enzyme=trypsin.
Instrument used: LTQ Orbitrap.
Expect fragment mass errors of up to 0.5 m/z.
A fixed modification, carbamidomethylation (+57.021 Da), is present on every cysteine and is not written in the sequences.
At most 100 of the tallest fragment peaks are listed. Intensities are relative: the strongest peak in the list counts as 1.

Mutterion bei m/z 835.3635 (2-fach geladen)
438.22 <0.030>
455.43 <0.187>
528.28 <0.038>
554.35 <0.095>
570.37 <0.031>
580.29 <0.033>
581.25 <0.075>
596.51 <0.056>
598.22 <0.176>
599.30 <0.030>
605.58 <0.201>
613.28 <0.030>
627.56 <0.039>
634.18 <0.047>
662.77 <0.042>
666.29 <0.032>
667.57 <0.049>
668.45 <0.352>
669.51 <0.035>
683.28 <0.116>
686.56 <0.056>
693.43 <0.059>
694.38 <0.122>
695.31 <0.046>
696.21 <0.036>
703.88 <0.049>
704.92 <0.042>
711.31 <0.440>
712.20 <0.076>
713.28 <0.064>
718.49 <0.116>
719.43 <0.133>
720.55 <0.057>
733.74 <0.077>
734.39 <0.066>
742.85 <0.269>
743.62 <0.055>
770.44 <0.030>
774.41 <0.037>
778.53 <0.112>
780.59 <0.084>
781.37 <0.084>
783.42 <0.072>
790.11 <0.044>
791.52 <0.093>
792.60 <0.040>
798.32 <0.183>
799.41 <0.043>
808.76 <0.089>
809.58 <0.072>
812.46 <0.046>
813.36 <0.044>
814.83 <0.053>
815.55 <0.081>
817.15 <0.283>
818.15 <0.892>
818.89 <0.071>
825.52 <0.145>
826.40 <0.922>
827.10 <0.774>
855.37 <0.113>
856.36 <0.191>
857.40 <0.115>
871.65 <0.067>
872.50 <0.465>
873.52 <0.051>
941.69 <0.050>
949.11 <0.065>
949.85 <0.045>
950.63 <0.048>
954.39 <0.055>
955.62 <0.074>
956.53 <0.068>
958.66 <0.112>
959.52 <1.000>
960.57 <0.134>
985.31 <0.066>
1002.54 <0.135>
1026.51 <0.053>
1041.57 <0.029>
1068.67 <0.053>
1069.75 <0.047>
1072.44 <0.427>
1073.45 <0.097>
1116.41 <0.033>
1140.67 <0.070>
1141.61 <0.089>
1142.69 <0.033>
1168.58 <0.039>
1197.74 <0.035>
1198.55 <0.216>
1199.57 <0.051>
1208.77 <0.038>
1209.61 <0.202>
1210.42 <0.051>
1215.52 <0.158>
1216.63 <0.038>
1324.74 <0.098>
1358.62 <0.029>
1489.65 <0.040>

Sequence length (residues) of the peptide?
The peptide has 14 residues.

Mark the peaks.
y3 (455.43), y4 (554.35), y5 (668.45), y6 (815.55), y7 (872.50), y8 (959.52), y9 (1072.44), y10 (1209.61), y10++ (605.58), y11 (1324.74), y12++ (742.85), y13++ (778.53), b5 (598.22), b6 (711.31), b7 (798.32), b8 (855.37), b9 (1002.54), b10 (1116.41), b11 (1215.52), b13 (1489.65), y3-NH3 (438.22), b5-H2O (580.29), b5-NH3 (581.25), b6-H2O (693.43), b6-NH3 (694.38), b9-NH3 (985.31), b11-NH3 (1198.55), b12-NH3 (1358.62), a5 (570.37), a6 (683.28), precursor-H2O++ (826.40), b5 isotope (599.30), y5 isotope (669.51), b6-NH3 isotope (695.31), b6 isotope (712.20), b7 isotope (799.41), y7 isotope (873.52), y8 isotope (960.57), y9 isotope (1073.45), b11-NH3 isotope (1199.57), y10 isotope (1210.42), b11 isotope (1216.63)

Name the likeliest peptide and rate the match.
NACDHLSGFNVCNR[Label:13C(6)]
How sure: 99%

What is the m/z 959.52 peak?
At m/z 959.52: y8, corresponding to the last 8 residues (SGFNVCNR), charge 1+.

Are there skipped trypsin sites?
Missed cleavages: none.

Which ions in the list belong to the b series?
b5, b6, b7, b8, b9, b10, b11 and b13.

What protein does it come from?
Splicing factor 3B subunit 6 (Sf3b6, P59708), residues 72 to 85.